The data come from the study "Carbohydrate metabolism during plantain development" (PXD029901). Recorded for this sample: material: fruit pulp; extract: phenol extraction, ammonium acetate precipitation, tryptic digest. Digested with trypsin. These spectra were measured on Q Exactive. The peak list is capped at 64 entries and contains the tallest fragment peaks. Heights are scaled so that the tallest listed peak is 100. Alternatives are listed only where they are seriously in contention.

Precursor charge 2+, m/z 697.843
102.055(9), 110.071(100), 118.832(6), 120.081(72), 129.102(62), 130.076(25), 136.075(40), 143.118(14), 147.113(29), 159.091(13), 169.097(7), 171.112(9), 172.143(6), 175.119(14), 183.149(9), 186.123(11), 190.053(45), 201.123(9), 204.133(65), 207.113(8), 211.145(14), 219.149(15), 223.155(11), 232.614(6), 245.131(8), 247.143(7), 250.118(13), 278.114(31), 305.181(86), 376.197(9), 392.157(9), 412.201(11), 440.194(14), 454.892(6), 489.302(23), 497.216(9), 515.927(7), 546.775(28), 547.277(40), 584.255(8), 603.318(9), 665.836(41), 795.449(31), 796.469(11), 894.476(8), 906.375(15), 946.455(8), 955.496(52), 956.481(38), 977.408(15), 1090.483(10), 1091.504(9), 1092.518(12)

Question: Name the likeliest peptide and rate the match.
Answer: [+42.0106]-M[+15.9949]LHGFFDAITGK
Confidence: 0.99

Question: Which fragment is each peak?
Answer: 110.071 = immonium H, 120.081 = immonium F, 129.102 = y1-H2O, 147.113 = y1, 186.123 = y2-H2O, 190.053 = b1, 204.133 = y2, 305.181 = y3, 376.197 = y7²⁺, 412.201 = a3, 440.194 = b3, 489.302 = y5, 497.216 = b4, 546.775 = y10²⁺, 603.318 = y11²⁺, 665.836 = p-CH4SO²⁺, 906.375 = b7, 955.496 = y9, 977.408 = b8, 1090.483 = b9

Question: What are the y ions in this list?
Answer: y1, y2, y3, y5, y7, y9, y10 and y11.

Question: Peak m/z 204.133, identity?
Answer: The identity of the m/z 204.133 peak is y2: the last 2 residues (GK), charge 1+.

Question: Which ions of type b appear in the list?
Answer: b1, b3, b4, b7, b8 and b9.

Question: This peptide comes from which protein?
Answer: Lipoxygenase (GSMUA_300040.1, A0A8D7FNG0, Musa acuminata), residues 1 to 12; the same sequence is also encoded elsewhere (other genes: 2).